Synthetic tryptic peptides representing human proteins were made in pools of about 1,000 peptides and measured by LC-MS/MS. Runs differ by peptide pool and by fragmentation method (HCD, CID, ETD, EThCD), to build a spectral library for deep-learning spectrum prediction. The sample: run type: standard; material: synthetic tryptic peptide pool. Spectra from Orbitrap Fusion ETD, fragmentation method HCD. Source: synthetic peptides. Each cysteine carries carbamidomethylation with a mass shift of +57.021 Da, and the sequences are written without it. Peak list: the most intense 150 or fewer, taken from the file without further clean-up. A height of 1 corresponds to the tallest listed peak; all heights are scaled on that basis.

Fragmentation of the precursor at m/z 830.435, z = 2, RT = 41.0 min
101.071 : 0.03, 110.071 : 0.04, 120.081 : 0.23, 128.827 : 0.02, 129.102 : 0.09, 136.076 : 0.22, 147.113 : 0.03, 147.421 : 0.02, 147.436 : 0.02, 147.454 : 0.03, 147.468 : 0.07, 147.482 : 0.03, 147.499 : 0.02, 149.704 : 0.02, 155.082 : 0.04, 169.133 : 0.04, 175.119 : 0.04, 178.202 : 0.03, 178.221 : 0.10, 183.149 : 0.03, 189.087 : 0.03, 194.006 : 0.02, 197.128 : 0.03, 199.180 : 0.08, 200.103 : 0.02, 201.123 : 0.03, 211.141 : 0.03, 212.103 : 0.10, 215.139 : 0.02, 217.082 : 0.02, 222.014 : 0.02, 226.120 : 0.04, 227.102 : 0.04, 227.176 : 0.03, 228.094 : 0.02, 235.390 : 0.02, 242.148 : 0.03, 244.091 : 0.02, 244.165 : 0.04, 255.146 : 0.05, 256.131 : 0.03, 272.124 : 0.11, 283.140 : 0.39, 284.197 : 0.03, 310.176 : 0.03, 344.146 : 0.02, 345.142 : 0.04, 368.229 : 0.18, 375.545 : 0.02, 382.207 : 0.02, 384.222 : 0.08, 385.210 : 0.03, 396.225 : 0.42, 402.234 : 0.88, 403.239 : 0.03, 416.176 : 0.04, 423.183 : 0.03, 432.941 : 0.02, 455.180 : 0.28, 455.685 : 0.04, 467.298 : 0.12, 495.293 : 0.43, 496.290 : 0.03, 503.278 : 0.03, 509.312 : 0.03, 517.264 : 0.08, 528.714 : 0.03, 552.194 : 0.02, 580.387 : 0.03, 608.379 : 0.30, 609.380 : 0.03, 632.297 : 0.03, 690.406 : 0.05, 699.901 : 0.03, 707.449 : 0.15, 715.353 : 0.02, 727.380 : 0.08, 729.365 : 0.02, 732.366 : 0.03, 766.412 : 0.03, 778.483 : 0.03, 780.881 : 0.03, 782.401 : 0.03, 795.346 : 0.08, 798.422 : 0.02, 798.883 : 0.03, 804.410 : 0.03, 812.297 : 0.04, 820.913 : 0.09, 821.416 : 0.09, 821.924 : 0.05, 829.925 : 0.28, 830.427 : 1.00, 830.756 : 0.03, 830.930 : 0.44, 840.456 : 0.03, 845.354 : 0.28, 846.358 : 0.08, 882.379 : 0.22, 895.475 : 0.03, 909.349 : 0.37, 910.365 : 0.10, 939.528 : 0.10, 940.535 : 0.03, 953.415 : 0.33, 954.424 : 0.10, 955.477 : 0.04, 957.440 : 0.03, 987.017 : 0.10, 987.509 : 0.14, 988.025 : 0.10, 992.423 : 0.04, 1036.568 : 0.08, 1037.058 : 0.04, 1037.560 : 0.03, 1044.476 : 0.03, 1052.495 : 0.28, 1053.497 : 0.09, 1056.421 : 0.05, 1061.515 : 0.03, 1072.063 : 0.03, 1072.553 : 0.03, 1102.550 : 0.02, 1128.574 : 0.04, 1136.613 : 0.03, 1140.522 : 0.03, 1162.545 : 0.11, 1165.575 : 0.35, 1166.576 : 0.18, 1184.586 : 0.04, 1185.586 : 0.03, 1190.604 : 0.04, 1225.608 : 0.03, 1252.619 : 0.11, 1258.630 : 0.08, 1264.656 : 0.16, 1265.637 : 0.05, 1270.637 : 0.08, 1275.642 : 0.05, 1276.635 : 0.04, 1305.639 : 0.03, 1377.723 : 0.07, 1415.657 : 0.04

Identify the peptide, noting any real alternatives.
{"PGGALVLVASYDDPGTK": "very strong"}

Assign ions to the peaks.
129.102  y1-H2O
136.076  imm Y
147.113  y1
155.082  b2
212.103  b3
242.148  internal-GAL
255.146  a4
256.131  internal-PGT
283.140  b4
284.197  internal-ALV
368.229  a5
384.222  y4-H2O
385.210  y4-NH3
396.225  b5
402.234  y4
403.239  y4 iso1
467.298  a6
495.293  b6
496.290  b6 iso1
517.264  y5
580.387  a7
608.379  b7
609.380  b7 iso1
632.297  y6
707.449  b8
778.483  b9
795.346  y7
830.427  precursor^2
830.930  precursor^2 iso1
882.379  y8
953.415  y9
954.424  y9 iso1
1052.495  y10
1053.497  y10 iso1
1165.575  y11
1166.576  y11 iso1
1258.630  b13
1264.656  y12
1377.723  y13

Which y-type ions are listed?
y1, y4, y5, y6, y7, y8, y9, y10, y11, y12 and y13.

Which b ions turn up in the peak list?
b2, b3, b4, b5, b6, b7, b8, b9 and b13.